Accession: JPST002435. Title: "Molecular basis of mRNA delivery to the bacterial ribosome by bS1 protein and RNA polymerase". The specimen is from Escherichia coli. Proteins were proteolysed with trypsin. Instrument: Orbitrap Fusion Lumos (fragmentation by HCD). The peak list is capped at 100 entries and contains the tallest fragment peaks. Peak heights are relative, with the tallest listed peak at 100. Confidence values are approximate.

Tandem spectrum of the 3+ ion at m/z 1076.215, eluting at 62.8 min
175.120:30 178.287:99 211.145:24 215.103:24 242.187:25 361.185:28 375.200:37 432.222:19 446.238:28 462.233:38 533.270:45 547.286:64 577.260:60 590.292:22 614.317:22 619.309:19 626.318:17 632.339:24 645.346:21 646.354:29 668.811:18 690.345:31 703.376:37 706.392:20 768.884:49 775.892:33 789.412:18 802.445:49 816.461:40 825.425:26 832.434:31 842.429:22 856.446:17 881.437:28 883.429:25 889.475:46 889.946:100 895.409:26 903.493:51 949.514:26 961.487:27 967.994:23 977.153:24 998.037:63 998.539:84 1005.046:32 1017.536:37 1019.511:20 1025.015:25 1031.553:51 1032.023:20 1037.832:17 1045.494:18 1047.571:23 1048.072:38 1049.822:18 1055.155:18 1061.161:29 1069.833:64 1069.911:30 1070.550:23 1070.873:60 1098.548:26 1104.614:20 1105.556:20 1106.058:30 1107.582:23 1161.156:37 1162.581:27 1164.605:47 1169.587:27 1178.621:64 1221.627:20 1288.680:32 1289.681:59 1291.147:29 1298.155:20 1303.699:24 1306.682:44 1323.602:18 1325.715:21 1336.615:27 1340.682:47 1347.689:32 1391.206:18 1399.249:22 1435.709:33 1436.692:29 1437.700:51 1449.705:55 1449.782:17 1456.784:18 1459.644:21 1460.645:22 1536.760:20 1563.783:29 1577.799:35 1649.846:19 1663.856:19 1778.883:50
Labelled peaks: y5 at 547.29, y11 at 1178.62, y9 at 903.49, y10 at 1031.55, b14++ at 768.88, b24++ at 1340.68, y12 at 1306.68, y8 at 816.46, y3 at 375.20, y14 at 1577.80, y12-H2O at 1288.68, y1 at 175.12, b23++ at 1291.15, y6 at 646.35, y4 at 446.24, b20++ at 1162.58, b15++ at 825.43, b19++ at 1098.55, b18++ at 1025.02, p-NH3+++ at 1070.55, b14 at 1536.76, b9-H2O at 1019.51, b15 at 1649.85, b11++ at 619.31, b25++ at 1391.21
Peptide call: KHEIISEAEAEVAEIQE[Methyl]QFQSGLVTAGE[Methyl]R
Confidence in the match: 30%
Next best: KHE[Methyl]IISEAEAEVAEIQEQFQSGLVTAGE[Methyl]R (prob. 10%); KHEIISE[Methyl]AEAEVAEIQEQFQSGLVTAGE[Methyl]R (prob. 10%); KHEIISEAE[Methyl]AEVAEIQEQFQSGLVTAGE[Methyl]R (prob. 10%); none of these (prob. 40%)